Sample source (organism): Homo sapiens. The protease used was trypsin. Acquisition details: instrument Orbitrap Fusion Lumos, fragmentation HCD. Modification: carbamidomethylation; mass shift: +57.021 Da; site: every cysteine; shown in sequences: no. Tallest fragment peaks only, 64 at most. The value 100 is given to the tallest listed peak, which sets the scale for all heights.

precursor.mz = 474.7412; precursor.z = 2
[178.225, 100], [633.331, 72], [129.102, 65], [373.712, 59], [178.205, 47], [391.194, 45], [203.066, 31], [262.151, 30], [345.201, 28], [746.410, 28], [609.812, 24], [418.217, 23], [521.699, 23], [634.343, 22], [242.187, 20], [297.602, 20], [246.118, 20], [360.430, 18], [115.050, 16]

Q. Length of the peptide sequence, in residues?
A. 7 residues in total.

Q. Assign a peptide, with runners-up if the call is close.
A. SDIK(+114.04)ESR
ID confidence: high, 99%

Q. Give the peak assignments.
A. 262.151 y2 | 391.194 y3 | 633.331 y4 | 746.410 y5 | 373.712 y5 2+ | 203.066 b2

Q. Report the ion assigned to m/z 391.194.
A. The peak at m/z 391.194 is the ion y3, which here means the last 3 residues (ESR), charge 1+.

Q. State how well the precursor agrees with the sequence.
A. From the calculated m/z, 474.7409, an error of +0.7 ppm follows.

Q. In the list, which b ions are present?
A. b2.